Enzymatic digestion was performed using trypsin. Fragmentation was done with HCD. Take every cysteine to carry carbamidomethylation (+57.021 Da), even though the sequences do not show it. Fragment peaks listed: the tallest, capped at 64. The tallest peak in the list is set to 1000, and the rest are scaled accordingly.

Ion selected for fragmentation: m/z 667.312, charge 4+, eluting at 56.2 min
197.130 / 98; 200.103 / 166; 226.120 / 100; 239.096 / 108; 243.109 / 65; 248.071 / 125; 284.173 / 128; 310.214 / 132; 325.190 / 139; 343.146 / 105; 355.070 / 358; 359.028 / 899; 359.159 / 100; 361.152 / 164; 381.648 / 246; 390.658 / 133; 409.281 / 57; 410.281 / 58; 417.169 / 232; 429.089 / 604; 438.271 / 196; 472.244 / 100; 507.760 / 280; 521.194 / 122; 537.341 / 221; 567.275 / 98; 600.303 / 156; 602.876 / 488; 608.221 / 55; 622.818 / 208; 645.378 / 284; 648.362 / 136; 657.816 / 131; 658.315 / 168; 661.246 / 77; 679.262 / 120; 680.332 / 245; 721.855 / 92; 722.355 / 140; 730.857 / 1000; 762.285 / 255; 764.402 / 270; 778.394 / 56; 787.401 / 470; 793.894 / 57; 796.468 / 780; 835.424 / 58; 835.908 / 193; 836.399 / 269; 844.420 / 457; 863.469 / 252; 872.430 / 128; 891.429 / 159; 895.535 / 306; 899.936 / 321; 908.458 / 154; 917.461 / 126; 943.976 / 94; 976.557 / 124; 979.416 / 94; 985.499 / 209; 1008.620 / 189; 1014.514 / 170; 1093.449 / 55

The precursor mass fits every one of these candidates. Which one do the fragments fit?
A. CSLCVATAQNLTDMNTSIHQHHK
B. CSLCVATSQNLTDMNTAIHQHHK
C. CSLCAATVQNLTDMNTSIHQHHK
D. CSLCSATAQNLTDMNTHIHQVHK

D
The matched b and y ions number 4 for A, 4 for B, 4 for C and 16 for D.

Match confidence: 99%
Fragment matches: 284.173 y2; 648.362 y5; 622.818 y10²⁺; 680.332 y11²⁺; 730.857 y12²⁺; 787.401 y13²⁺; 844.420 y14²⁺; 908.458 y15²⁺; 943.976 y16²⁺; 248.071 b2; 361.152 b3; 521.194 b4; 608.221 b5; 679.262 b6; 979.416 b9; 1093.449 b10; 721.855 y12-H2O²⁺; 722.355 y12-NH3²⁺; 778.394 y13-H2O²⁺; 835.424 y14-H2O²⁺; 835.908 y14-NH3²⁺; 899.936 y15-NH3²⁺; 985.499 y17-H2O²⁺; 343.146 b3-H2O; 661.246 b6-H2O; 762.285 b7-H2O